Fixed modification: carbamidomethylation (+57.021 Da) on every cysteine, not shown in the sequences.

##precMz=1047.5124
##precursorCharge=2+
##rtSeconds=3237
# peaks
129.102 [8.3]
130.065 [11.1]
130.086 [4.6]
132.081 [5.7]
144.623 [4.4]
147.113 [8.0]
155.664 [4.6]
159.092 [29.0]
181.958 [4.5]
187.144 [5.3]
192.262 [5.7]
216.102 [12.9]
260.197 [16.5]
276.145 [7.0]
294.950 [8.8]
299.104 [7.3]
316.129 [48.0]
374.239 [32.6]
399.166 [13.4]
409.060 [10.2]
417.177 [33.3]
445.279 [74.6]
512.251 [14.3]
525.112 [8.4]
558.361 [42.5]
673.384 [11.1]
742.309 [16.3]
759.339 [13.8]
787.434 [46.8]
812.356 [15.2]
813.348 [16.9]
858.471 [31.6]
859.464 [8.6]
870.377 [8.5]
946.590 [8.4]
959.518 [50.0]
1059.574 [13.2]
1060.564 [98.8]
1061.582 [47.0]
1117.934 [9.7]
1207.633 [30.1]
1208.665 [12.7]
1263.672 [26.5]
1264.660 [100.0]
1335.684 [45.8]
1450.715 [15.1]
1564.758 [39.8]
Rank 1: WETLNDAGFTTANN[Deamidated]IANLK (prob. 0.95)
Modifications: deamidation on N14; Formula: C92H140N24O32; Monoisotopic mass: 2093.0065 Da; Mass error: +1.8 ppm; Protein match: Cyclin-dependent kinase 2-interacting protein (CINP, Q9BW66); Location: 37-55; Organism: Homo sapiens; Observed mass: 2093.010 Da; Order taken from the database: W1-E2
Fragment ions:
m/z 129.102: y1-H2O
m/z 130.086: y1-NH3
m/z 147.113: y1
m/z 159.092: immonium W
m/z 260.197: y2
m/z 316.129: b2
m/z 374.239: y3
m/z 399.166: b3-H2O
m/z 417.177: b3
m/z 445.279: y4
m/z 512.251: b4-H2O
m/z 558.361: y5
m/z 673.384: y6
m/z 742.309: b6-NH3
m/z 759.339: b6
m/z 787.434: y7
m/z 812.356: b7-H2O
m/z 813.348: b7-NH3
m/z 858.471: y8
m/z 959.518: y9
m/z 1060.564: y10
m/z 1207.633: y11
m/z 1264.660: y12
m/z 1335.684: y13
m/z 1450.715: y14
m/z 1564.758: y15

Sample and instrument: The sample material stems from Homo sapiens. The protease used was trypsin. The method of fragmentation was HCD.